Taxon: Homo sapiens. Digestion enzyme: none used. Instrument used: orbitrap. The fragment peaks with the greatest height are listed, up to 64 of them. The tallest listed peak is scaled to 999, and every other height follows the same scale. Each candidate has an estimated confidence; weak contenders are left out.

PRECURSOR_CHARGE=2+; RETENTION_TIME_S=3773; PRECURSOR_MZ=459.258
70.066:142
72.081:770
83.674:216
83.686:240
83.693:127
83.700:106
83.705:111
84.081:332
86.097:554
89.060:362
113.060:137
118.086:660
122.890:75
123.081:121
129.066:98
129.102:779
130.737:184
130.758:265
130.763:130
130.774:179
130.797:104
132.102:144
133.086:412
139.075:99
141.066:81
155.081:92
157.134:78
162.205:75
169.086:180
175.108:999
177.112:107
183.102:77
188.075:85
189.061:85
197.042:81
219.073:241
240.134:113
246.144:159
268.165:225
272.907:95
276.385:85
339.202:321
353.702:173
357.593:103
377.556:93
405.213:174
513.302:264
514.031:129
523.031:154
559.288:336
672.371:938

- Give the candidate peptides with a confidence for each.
  KEFPGLAGV - firm

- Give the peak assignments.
  y1 (118.086), y2 (175.108), y3 (246.144), y6 (513.302), b3 (405.213), b5 (559.288), b6 (672.371), b2-H2O (240.134), internal-AG (129.066), internal-PG (155.081), internal-PGL (268.165), internal-PGLA (339.202), immonium P (70.066), immonium V (72.081), immonium K-NH3 (84.081), immonium L/I (86.097)

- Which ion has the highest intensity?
  The signal at m/z 175.108 is annotated y2: the last 2 residues (GV), charge 1+.

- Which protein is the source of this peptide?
  Thioredoxin domain-containing protein 5 (TXNDC5, Q8NBS9), residues 366 to 374.

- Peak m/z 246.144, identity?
  It is y3 at m/z 246.144: the last 3 residues (AGV), charge 1+.